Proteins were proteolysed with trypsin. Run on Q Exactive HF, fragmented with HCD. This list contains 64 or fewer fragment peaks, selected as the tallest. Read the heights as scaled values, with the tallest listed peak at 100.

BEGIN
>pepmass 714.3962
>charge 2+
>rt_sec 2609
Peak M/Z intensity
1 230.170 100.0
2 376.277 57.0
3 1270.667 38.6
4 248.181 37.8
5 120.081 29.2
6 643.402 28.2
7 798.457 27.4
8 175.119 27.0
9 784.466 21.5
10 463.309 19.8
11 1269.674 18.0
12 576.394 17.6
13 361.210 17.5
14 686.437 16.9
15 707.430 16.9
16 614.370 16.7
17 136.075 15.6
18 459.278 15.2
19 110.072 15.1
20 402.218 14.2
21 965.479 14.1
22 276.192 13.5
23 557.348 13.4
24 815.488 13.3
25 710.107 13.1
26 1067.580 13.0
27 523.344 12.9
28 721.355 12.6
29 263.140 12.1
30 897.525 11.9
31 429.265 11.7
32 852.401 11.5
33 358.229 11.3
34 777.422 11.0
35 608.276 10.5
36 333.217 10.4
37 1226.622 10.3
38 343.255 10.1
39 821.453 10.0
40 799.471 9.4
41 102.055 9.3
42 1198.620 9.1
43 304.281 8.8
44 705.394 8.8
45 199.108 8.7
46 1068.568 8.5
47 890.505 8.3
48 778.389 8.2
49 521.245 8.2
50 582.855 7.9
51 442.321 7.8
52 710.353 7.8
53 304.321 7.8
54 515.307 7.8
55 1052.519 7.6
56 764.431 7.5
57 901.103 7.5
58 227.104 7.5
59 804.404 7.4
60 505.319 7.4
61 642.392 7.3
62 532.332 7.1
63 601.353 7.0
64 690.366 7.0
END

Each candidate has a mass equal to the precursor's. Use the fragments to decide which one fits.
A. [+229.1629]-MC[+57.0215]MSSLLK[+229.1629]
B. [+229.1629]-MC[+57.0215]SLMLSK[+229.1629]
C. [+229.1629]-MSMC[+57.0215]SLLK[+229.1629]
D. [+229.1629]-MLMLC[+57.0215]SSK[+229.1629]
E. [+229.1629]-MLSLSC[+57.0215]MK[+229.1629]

B; [+229.1629]-MC[+57.0215]SLMLSK[+229.1629].

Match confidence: 0.99
Annotated peaks: whole tag (230.17), a1 (333.22), b1 (361.21), y1 (376.28), y2 (463.31), b2 (521.25), y3 (576.39), b3 (608.28), p-18^2 (705.39), y4 (707.43), b4 (721.36), b5 (852.40), b6 (965.48), b7 (1052.52), y7 (1067.58)